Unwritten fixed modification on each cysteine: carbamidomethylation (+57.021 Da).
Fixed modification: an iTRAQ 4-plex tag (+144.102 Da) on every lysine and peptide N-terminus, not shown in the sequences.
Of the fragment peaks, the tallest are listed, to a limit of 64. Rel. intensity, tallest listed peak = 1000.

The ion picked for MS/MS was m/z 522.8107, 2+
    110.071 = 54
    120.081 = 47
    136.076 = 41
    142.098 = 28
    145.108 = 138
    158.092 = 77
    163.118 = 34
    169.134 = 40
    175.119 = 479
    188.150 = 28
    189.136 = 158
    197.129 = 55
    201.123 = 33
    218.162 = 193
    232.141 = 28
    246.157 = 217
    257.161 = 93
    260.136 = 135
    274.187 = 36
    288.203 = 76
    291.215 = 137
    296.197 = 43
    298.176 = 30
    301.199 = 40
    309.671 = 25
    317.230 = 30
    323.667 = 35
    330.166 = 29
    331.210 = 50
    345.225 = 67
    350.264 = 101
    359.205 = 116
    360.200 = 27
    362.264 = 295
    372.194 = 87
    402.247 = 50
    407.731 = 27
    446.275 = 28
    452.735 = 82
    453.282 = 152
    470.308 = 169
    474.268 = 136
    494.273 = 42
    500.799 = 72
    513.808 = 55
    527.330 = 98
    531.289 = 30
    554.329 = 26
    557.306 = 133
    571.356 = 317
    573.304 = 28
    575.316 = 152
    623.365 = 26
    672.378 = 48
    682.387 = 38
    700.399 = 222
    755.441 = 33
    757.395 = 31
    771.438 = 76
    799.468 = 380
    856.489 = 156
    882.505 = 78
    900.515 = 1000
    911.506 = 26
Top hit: TVETPVVR
Assignment confidence: 99%
Modifications: only the fixed ones; Elemental formula: C43[13C]3H81N12[15N]O14; Precursor mass error: -2.7 ppm; Bond coverage: 6 of 7; From protein: Damage-control phosphatase ARMT1 (Armt1, A6H630); Position in protein: 238-245; Protein's organism: Mus musculus; Neutral mass: 1043.607 Da; Order taken from the database: P5-V6
Assigned peaks:
mz,ion
175.119,y_1
799.468,y_7
571.356,y_5
700.399,y_6
246.157,b_1
218.162,a_1
470.308,y_4
575.316,b_4
453.282,y_4-NH3
145.108,intact tag
474.268,b_3
557.306,b_4-H2O
257.161,y_2-NH3
158.092,y_1-NH3
771.438,b_6
345.225,b_2
513.808,prec-H2O^2+
197.129,internal PV
296.197,internal PVV
169.134,internal PV-CO
682.387,y_6-H2O
274.187,y_2
317.230,a_2
298.176,internal TPV
330.166,internal VET
446.275,a_3
554.329,y_5-NH3

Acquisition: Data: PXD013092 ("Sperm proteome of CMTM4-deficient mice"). Sample organism: Mus musculus. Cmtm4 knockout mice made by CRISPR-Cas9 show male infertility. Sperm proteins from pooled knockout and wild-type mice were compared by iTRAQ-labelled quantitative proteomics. Sample details: material: sperm; itraq mix: Cmtm4 knockout and wild type. Proteolysis: trypsin. The instrument used was Q Exactive.